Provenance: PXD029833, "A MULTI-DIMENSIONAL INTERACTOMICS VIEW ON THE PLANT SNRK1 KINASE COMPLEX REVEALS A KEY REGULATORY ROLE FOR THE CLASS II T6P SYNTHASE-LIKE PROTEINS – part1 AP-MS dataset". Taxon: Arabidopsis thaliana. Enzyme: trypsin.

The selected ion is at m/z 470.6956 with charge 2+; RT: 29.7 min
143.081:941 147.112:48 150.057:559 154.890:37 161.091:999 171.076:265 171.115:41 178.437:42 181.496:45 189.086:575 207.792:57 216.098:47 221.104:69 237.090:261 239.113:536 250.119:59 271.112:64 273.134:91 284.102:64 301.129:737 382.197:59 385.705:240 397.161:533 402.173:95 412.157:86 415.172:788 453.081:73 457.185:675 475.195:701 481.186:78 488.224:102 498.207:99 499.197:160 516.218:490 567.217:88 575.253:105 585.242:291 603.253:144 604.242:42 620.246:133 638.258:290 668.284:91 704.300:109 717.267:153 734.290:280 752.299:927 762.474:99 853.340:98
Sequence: STNYHTSM
Estimated probability: 99%
PTMs: none | Elemental formula: C38H57N11O15S | Theoretical neutral mass: 939.3756 Da | Mass error: +1.1 ppm | Measured neutral mass: 939.377 Da
Peak identities:
143.081 941 unassigned
147.112 48 unassigned
150.057 559 y1
154.890 37 unassigned
161.091 999 a2
171.076 265 b2-H2O
171.115 41 unassigned
178.437 42 unassigned
181.496 45 unassigned
189.086 575 b2
207.792 57 unassigned
216.098 47 TN internal
221.104 69 HT-H2O internal
237.090 261 y2
239.113 536 HT internal
250.119 59 unassigned
271.112 64 unassigned
273.134 91 YH-CO internal
284.102 64 unassigned
301.129 737 YH internal
382.197 59 unassigned
385.705 240 unassigned
397.161 533 unassigned
402.173 95 YHT internal
412.157 86 unassigned
415.172 788 NYH internal
453.081 73 unassigned
457.185 675 y4-H2O
475.195 701 y4
481.186 78 unassigned
488.224 102 unassigned
498.207 99 unassigned
499.197 160 unassigned
516.218 490 TNYH internal
567.217 88 unassigned
575.253 105 a5
585.242 291 b5-H2O
603.253 144 b5
604.242 42 unassigned
620.246 133 y5-H2O
638.258 290 y5
668.284 91 unassigned
704.300 109 b6
717.267 153 unassigned
734.290 280 y6-H2O
752.299 927 y6
762.474 99 unassigned
853.340 98 y7